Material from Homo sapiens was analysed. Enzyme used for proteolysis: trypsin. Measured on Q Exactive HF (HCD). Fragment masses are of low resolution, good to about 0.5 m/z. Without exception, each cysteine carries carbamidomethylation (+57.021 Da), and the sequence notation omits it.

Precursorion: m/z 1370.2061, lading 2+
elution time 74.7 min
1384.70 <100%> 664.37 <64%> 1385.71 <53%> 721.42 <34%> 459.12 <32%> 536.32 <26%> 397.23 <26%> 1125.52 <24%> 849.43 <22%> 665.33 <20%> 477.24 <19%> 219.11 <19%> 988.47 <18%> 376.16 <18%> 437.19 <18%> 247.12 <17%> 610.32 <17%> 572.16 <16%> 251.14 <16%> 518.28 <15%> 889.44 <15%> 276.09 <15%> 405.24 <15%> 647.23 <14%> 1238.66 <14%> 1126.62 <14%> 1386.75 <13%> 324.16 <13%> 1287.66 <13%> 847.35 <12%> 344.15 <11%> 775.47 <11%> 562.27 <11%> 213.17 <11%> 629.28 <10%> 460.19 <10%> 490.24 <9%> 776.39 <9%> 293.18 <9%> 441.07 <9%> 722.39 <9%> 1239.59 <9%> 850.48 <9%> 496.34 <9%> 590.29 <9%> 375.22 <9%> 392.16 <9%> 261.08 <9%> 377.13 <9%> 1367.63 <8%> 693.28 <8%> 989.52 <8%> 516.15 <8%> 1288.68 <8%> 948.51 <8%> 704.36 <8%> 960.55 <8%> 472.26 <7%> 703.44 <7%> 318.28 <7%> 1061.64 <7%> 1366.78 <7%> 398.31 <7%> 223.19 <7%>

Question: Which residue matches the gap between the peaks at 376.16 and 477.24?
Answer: Between the peaks lies a gap of 101.08, matching threonine (T), for which the residue mass is 101.05.

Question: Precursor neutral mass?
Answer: In daltons, 2738.398, from (m/z − 1.00728) × 2.

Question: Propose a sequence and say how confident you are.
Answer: DMETIGFAVYEVPPELVGQPAVHLK
Posterior probability: 98%

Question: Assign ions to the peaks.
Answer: a2 = 219.11 | b2 = 247.12 | b3 = 376.16 | y3 = 397.23 | y3 13C = 398.31 | b4-H2O = 459.12 | b4-H2O 13C = 460.19 | b4 = 477.24 | y4 = 496.34 | a5 = 562.27 | b5-H2O = 572.16 | b5 = 590.29 | b6-H2O = 629.28 | b6 = 647.23 | y6 = 664.37 | y6 13C = 665.33 | b8-H2O = 847.35 | y8 = 849.43 | y8 13C = 850.48 | y9 = 948.51 | y10 = 1061.64 | y12 = 1287.66 | y12 13C = 1288.68 | y13-H2O = 1366.78 | y13 = 1384.70 | y13 13C = 1385.71

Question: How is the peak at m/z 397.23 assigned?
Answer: m/z 397.23 is y3: the last 3 residues (HLK), charge 1+.

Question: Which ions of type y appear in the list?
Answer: y3, y4, y6, y8, y9, y10, y12 and y13.